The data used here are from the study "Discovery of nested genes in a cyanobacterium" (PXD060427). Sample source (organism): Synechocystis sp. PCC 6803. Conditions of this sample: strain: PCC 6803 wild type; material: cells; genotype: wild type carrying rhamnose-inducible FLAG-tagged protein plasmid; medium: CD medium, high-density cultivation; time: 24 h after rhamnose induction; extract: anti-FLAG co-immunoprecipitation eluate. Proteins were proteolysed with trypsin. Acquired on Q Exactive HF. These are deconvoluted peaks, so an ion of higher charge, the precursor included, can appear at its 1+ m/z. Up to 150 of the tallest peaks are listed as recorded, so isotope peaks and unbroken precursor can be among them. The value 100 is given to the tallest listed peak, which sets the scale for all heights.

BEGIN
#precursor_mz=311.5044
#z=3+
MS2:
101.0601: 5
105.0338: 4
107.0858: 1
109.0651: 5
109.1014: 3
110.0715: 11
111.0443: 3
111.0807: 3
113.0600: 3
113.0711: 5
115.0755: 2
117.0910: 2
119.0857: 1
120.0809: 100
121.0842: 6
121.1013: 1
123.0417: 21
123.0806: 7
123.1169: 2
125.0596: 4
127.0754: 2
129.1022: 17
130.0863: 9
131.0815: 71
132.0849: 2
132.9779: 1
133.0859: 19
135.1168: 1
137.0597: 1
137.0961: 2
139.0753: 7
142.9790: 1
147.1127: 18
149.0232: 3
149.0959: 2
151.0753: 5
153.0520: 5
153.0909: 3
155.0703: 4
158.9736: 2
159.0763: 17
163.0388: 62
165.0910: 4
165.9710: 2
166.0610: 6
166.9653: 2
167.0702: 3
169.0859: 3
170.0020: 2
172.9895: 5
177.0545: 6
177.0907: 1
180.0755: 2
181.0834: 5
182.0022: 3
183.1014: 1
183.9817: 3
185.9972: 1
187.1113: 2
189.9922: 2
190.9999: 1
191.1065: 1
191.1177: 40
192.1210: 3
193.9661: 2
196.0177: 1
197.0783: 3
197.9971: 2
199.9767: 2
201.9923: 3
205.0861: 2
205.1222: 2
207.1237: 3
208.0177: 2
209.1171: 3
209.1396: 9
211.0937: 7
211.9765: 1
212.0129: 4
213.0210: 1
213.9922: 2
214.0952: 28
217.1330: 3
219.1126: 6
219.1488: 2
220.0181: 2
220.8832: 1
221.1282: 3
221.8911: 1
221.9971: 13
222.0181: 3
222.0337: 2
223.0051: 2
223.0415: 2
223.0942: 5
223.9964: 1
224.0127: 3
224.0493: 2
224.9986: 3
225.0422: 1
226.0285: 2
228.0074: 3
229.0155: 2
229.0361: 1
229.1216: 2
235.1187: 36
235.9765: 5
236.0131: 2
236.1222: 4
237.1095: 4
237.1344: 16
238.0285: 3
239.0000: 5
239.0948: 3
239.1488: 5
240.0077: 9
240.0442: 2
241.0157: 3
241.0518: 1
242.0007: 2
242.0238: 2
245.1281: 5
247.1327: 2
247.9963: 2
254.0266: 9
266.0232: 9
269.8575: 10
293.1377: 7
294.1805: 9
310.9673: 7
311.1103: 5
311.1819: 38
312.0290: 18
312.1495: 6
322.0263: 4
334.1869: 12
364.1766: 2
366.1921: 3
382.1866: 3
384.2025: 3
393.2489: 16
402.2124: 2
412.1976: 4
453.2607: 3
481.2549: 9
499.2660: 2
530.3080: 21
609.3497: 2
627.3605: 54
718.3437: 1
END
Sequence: SAFPHVFK
Confidence: 99%
Mass error: -0.2 ppm
Intensity explained: 36%
Bond coverage: 6 of 7
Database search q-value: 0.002
Protein: Sll1130 protein (sll1130, P73488)
Measured neutral mass: 931.491 Da
Residues whose order the peaks leave open: S1-A2
Matched peaks: 120.08 [immonium F], 131.08 [a2], 627.36 [y5], 530.31 [y4], 147.11 [y1], 159.08 [b2], 129.10 [y1-H2O], 393.25 [y3], 334.19 [int PHV], 110.07 [immonium H], 481.25 [int FPHV], 130.09 [y1-NH3], 294.18 [y2], 121.08 [immonium F 13C], 382.19 [int FPH], 384.20 [int HVF], 132.08 [a2 13C]